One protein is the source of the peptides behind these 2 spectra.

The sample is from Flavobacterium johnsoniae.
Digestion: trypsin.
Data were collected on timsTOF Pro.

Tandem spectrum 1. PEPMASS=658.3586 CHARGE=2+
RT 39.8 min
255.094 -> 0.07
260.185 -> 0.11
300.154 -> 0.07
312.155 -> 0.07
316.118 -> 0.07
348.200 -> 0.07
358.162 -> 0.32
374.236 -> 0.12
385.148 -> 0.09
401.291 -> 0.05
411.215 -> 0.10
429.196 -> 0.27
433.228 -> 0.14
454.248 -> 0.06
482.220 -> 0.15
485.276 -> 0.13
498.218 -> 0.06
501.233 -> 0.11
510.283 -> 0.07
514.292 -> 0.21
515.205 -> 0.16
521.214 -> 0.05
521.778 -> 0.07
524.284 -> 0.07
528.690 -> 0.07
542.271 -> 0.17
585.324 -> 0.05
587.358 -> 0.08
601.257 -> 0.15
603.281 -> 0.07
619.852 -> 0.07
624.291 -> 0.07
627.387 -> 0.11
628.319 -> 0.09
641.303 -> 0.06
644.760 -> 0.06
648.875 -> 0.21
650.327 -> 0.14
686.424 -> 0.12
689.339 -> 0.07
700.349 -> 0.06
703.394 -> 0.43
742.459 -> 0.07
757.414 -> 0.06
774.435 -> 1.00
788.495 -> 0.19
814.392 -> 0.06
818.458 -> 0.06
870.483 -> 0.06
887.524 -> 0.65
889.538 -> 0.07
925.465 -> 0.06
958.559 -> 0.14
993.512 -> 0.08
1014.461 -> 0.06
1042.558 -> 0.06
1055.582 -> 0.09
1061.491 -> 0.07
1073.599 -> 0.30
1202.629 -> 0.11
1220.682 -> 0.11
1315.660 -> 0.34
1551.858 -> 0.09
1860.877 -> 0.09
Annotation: y3 = 374.236 | y6 = 703.394 | y7 = 774.435 | y8 = 887.524 | y9 = 958.559 | y10 = 1073.599 | y11 = 1202.629 | b3 = 358.162 | b4 = 429.196 | b7 = 700.349 | y4-H2O = 485.276 | y7-NH3 = 757.414 | y8-NH3 = 870.483 | y10-H2O = 1055.582 | int. DAI = 300.154
Possible sequences:
  IEDAIASLENIK | firm

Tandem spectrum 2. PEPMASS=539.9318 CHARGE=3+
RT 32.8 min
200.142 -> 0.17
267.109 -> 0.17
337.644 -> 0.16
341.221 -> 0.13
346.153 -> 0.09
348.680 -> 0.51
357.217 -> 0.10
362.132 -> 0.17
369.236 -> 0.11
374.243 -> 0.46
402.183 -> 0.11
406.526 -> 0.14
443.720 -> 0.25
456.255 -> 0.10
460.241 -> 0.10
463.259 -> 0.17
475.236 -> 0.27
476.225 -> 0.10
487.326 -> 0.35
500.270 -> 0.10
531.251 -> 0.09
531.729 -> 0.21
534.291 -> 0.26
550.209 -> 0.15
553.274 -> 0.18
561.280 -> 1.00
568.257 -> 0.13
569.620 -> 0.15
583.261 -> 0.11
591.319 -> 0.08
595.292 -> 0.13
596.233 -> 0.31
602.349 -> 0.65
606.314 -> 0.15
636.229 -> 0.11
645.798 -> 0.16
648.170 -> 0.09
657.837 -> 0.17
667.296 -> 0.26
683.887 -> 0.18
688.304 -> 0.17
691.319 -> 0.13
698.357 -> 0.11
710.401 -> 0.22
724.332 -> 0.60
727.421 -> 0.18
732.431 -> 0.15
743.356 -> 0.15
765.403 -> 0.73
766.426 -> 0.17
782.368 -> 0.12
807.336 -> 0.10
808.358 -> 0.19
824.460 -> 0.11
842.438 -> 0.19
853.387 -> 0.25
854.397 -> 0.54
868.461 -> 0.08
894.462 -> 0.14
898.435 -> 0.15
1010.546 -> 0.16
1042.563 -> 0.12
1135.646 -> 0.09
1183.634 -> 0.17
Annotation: y3 = 374.243 | y4 = 487.326 | y5 = 602.349 | y6 = 765.403 | y7 = 894.462 | b5 = 561.280 | b6 = 724.332 | b7 = 853.387 | y3-NH3 = 357.217 | int. INI = 341.221
Possible sequences:
  FRAGEYEYDINIK | firm

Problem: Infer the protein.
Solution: Hydrophobic/amphiphilic exporter-1, HAE1 family (SAMN05444388_101682, A0A1M5H3U1).

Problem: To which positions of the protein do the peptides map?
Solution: IEDAIASLENIK (67-78), FRAGEYEYDINIK (752-764).

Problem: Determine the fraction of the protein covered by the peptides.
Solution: Coverage: 25 of 1058 residues, 2%.